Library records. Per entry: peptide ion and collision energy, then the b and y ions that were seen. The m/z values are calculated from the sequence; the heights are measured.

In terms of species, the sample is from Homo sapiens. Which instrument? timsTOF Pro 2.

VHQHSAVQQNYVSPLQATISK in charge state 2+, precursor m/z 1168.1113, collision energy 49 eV
* 1391.6815: 78% b12
* 1015.5068: 66% b9
* 857.5091: 64% y8
* 759.3896: 55% b7
* 647.3723: 76% y6
* 519.3137: 67% y5
* 448.2766: 100% y4
* 365.1932: 91% b3

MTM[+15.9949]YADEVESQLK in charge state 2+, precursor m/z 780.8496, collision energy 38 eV
* 1328.6039: 39% y11
* 1181.5685: 12% y10
* 1018.5051: 38% y9
* 957.3693: 53% b8
* 947.4680: 43% y8
* 858.3008: 46% b7
* 832.4411: 66% y7
* 729.2582: 70% b6
* 703.3985: 100% y6
* 614.2313: 92% b5
* 604.3301: 36% y5
* 543.1942: 56% b4
* 475.2875: 43% y4
* 388.2554: 46% y3
* 380.1308: 95% b3

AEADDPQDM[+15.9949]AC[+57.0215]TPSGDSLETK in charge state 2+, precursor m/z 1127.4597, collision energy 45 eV
* 1060.3888: 83% b10
* 1034.5000: 23% y10
* 933.4524: 71% y9
* 749.3676: 53% y7
* 727.2893: 85% b7
* 502.1780: 50% b5
* 490.2871: 100% y4
* 201.0870: 88% b2

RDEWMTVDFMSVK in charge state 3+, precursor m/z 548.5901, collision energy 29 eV
* 926.4652: 19% y8
* 825.4175: 26% y7
* 819.3454: 15% b6
* 744.3309: 42% y12++
* 726.3491: 16% y6
* 718.2977: 52% b5
* 611.3221: 31% y5
* 587.2573: 100% b4
* 401.1779: 5% b3

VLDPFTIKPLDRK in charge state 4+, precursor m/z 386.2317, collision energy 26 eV
* 970.6044: 16% y8
* 869.5567: 31% y7
* 756.4727: 51% y6
* 698.4034: 30% b12++
* 665.3799: 56% y11++
* 628.3777: 100% y5
* 607.8664: 51% y10++
* 572.3079: 24% b5
* 559.3400: 47% y9++
* 531.3250: 3% y4
* 485.8058: 12% y8++
* 418.2408: 63% y3
* 314.6925: 30% y5++
* 303.2139: 48% y2

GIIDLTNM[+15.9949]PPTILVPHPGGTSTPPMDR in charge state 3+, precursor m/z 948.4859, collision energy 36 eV
* 1166.5748: 44% y22++
* 1116.0510: 53% y21++
* 1018.4622: 50% y10
* 985.5118: 71% y19++
* 970.5192: 80% b19++
* 874.4339: 29% b8
* 675.3170: 65% y13++
* 615.2919: 91% y5
* 613.3555: 62% b6
* 512.3079: 100% b5
* 399.2238: 74% b4

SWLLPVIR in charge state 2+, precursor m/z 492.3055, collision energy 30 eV
* 710.4923: 100% y6
* 597.4083: 55% y5
* 484.3242: 57% y4
* 387.2714: 30% y3
* 288.2030: 30% y2
* 274.1186: 30% b2

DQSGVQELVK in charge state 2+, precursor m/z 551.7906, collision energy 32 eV
* 956.4683: 45% b9
* 859.4883: 81% y8
* 772.4564: 40% y7
* 744.3159: 46% b7
* 616.3665: 28% y5
* 488.3079: 39% y4
* 331.1248: 100% b3
* 246.1812: 74% y2
* 244.0928: 62% b2

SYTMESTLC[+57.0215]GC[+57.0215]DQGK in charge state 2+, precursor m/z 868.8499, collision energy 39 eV
* 1254.5089: 41% y11
* 1130.4492: 39% b10
* 1125.4663: 30% y10
* 1073.4279: 50% b9
* 1038.4343: 58% y9
* 937.3866: 75% y8
* 913.3972: 46% b8
* 824.3026: 100% y7
* 800.3131: 33% b7
* 699.2654: 38% b6
* 664.2719: 39% y6
* 612.2334: 86% b5
* 607.2504: 42% y5
* 483.1908: 39% b4
* 352.1503: 25% b3
* 251.1026: 69% b2

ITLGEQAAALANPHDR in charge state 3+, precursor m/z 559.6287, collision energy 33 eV
* 1349.6556: 7% y13
* 1035.5330: 25% y10
* 964.4959: 28% y9
* 893.4588: 30% y8
* 855.4570: 10% b9
* 822.4217: 28% y7
* 784.4199: 21% b8
* 782.3973: 36% y15++
* 709.3376: 100% y6
* 675.3315: 42% y13++
* 642.3457: 28% b6
* 638.3005: 50% y5
* 524.2576: 88% y4
* 411.7145: 38% y7++
* 290.1459: 11% y2

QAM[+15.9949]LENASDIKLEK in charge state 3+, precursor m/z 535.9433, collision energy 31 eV
* 1017.5575: 48% y9
* 903.5146: 64% y8
* 832.4775: 57% y7
* 745.4454: 100% y6
* 730.3585: 73% b13++
* 703.8634: 71% y12++
* 703.3079: 23% b6
* 630.4185: 46% y5
* 630.3457: 31% y11++
* 589.2650: 50% b5
* 573.8037: 60% y10++
* 517.3344: 52% y4
* 509.2824: 88% y9++
* 460.2224: 55% b4
* 416.7424: 67% y7++
* 389.2395: 83% y3
* 373.2263: 67% y6++
* 347.1384: 40% b3

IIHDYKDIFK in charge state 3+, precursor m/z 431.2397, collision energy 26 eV
* 928.4775: 40% y7
* 885.4465: 23% b7
* 813.4505: 31% y6
* 770.4196: 24% b6
* 650.3872: 29% y5
* 642.3246: 23% b5
* 589.8138: 48% y9++
* 533.2719: 100% y8++
* 522.2922: 37% y4
* 479.2613: 28% b4
* 407.2653: 19% y3
* 407.2289: 64% y6++
* 364.2343: 50% b3
* 325.6972: 67% y5++

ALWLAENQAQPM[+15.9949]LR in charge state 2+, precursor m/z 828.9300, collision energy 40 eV
* 1286.6521: 83% y11
* 1173.5681: 58% y10
* 1125.5687: 100% b10
* 1102.5310: 28% y9
* 973.4884: 44% y8
* 926.4730: 56% b8
* 859.4454: 45% y7
* 731.3869: 73% y6
* 660.3497: 60% y5
* 555.3289: 78% b5
* 532.2912: 61% y4
* 484.2918: 57% b4
* 371.2078: 80% b3

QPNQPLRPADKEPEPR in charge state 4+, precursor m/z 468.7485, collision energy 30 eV
* 823.9341: 41% y14++
* 755.4046: 35% y6
* 702.8834: 59% y12++
* 627.3097: 61% y5
* 597.8149: 50% y10++
* 498.2671: 100% y4
* 340.1616: 28% b3
* 272.1717: 57% y2